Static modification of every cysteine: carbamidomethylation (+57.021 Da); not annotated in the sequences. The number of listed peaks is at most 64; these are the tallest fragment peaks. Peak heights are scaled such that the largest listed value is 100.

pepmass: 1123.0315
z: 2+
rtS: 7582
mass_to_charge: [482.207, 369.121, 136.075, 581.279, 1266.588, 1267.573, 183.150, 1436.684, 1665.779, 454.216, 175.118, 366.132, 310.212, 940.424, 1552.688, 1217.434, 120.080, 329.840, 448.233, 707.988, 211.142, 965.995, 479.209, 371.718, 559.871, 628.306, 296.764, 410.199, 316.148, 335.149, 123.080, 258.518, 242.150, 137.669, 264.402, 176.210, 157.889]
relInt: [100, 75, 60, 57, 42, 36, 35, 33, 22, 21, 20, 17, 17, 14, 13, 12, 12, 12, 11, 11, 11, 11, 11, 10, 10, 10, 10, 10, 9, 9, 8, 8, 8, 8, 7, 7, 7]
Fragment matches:
ion	m/z
immonium F	120.08
y1	175.12
internal PL-CO	183.15
internal PL	211.14
internal LQ	242.15
internal PLV	310.21
y2	335.15
b3	369.12
y3	448.23
b4	482.21
b5	581.28
y10	1266.59
y12	1436.68
b15-NH3	1665.78
Putative peptide: CQ(-17.03)PLVLDGLGFEELQDLCR - 40%

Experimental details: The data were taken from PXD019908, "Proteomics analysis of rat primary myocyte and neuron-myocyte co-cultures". The biological source of the sample is Rattus norvegicus. The protease here was trypsin. Which instrument? Q Exactive.